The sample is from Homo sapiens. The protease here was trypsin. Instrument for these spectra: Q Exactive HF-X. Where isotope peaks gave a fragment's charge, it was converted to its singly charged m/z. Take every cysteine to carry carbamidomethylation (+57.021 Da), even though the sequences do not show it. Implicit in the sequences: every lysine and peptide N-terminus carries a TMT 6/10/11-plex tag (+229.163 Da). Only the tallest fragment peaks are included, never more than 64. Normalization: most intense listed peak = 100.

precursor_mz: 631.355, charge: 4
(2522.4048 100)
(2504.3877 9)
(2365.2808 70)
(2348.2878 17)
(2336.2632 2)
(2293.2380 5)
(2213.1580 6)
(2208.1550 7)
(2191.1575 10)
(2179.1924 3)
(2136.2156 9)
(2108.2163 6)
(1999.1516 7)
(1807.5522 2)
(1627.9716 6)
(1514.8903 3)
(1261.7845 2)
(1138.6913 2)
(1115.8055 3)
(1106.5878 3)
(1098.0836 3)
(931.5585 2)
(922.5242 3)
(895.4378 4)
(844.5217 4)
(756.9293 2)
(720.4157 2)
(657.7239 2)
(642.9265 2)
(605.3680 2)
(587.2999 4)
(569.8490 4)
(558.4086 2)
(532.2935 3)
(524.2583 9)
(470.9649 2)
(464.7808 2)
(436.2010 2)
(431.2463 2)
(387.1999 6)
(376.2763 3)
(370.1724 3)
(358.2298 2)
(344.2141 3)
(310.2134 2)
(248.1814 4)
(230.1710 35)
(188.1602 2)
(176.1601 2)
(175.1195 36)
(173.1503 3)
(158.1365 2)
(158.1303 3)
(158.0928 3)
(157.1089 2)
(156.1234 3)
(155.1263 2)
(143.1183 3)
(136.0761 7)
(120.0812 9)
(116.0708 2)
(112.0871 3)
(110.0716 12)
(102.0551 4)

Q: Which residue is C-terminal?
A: R, arginine.

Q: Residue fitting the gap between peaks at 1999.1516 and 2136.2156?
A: Gap: 137.0640 | Match: histidine (H) | Residue mass: 137.0589

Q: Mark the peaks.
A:
175.1195,y1
387.1999,y3
524.2583,y4
1514.8903,y8
1627.9716,y9
922.5242,y11++
2179.1924,y14
344.2141,b1
431.2463,b2
532.2935,b3
895.4378,b6
756.9293,b9++
1999.1516,b11
2136.2156,b12
2348.2878,b14
157.1089,y1-H2O
158.0928,y1-NH3
370.1724,y3-NH3
2108.2163,a12
2522.4048,precursor
102.0551,immonium E
110.0716,immonium H
112.0871,immonium R-NH3
120.0812,immonium F
230.1710,intact tag

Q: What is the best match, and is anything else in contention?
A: NSTFSEIFKKEHPDR - 99%

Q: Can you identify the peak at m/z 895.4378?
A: The annotation at m/z 895.4378 is b6, which stands for the first 6 residues (NSTFSE), charge 1+.

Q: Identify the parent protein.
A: Transketolase (TKT, P29401), residues 344 to 358.

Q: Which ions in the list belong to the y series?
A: y1, y3, y4, y8, y9, y11 and y14.